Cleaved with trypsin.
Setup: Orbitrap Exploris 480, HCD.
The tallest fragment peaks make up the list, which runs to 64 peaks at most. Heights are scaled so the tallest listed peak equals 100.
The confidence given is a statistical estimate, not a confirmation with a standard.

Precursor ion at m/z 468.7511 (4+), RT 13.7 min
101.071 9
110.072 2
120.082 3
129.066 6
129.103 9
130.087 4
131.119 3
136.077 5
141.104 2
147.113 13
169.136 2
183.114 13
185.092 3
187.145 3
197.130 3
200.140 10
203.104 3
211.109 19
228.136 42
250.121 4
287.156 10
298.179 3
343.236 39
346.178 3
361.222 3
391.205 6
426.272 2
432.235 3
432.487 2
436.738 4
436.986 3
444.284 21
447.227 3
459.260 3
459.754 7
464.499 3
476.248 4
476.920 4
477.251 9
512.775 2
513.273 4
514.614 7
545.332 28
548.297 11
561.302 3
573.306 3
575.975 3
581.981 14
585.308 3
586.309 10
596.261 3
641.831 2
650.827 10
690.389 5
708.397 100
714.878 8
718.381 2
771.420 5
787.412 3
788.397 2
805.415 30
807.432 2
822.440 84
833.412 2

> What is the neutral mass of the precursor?
Neutral mass: 1870.975 Da; formula: (m/z − 1.00728) × 4.

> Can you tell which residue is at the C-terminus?
Arginine, symbol R.

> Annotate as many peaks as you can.
361.222 y3, 476.248 y4, 573.306 y5, 287.156 y5++, 477.251 y8++, 512.775 y9++, 586.309 y10++, 391.205 y10+++, 650.827 y11++, 714.878 y12++, 476.920 y12+++, 771.420 y13++, 514.614 y13+++, 548.297 y14+++, 581.981 y15+++, 436.738 y15++++, 129.066 b2, 641.831 b12-NH3++, 101.071 a2, 464.499 prec-NH3++++, 110.072 imm. H, 120.082 imm. F, 436.986 y15++++ iso1

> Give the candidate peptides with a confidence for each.
GATTLKEFASRHPDSVR
Probability: 99%
Alternatives: nothing close
Another precursor seems to contribute: INYTTPVK (2+, m/z 468.27): 147.113 y1, 228.136 b2, 343.236 y3, 444.284 y4, 545.332 y5, 708.397 y6, 822.440 y7